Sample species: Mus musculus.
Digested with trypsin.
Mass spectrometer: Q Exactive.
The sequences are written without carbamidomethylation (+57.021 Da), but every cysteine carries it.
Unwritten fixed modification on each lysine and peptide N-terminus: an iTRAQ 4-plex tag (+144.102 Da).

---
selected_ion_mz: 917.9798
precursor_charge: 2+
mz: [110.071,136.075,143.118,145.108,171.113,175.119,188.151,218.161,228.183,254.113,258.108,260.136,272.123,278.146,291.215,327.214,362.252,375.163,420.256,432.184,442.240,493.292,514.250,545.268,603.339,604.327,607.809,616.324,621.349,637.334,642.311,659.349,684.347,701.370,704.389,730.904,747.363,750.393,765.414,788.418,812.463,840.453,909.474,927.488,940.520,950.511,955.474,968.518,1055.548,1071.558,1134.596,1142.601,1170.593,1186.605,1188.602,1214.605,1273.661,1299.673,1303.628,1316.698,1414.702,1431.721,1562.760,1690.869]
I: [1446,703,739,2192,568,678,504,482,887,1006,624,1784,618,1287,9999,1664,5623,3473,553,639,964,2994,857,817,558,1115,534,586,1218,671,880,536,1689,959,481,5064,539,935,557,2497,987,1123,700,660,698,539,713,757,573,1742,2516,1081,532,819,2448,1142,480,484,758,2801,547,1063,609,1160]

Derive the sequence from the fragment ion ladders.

The 2+ precursor ion, m/z 917.9798, has neutral mass 1833.945 Da.

y ions in order from the C-terminus, measured from water plus a proton (19.018):
y1 291.215: +272.197 = K(+144.10)
y2 362.252: +71.037 = A
y3 493.292: +131.040 = M
y4 621.349: +128.057 = Q
y5 750.393: +129.044 = E
y7 950.511: +200.118 = maybe L/I + S, or T + V; order not shown
y9 1134.596: +184.085 = maybe P + S; order not shown
Delta (MH+ - last y): 700.36 = an unassigned stretch

b series, read from the N-terminus, beginning at a proton (1.007):
b1 260.136: +259.129 = D with the terminal +144.10
b2 375.163: +115.027 = tentatively D
b3 432.184: +57.021 = G
b4 545.268: +113.084 = L/I
b5 701.370: +156.102 = R
b ion 1214.605: +513.235 = an unassigned stretch

These steps get as far as D<115.027>GLR<184.085><200.118>EQMAK, leaving the gaps open. L stands for leucine or isoleucine, which have the same mass.

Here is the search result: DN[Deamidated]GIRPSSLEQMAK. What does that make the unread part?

N[Deamidated] accounts for the 115.027 gap (calc. 115.027).
PS accounts for the 184.085 gap (calc. 184.085).
SL accounts for the 200.118 gap (calc. 200.116).
Calculated mass 1833.950 Da; observed 1833.945 Da.

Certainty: 99%
Assignments: 143.118 internal GI-CO | 145.108 tag ion | 171.113 internal GI | 254.113 internal PSS-H2O | 258.108 internal EQ | 260.136 b1 | 272.123 internal PSS | 291.215 y1 | 327.214 internal GIR | 362.252 y2 | 375.163 b2 | 432.184 b3 | 442.240 internal N[Deamidated]GIR | 493.292 y3 | 514.250 internal PSSLE | 545.268 b4 | 603.339 y4-H2O | 604.327 y4-NH3 | 607.809 b10 2+ | 621.349 y4 | 637.334 y10-NH3 2+ | 642.311 internal PSSLEQ | 684.347 b5-NH3 | 701.370 b5 | 730.904 y12 2+ | 750.393 y5 | 788.418 y13 2+ | 909.474 prec-NH3 2+ | 950.511 y7 | 1134.596 y9 | 1214.605 b10 | 1273.661 y10-NH3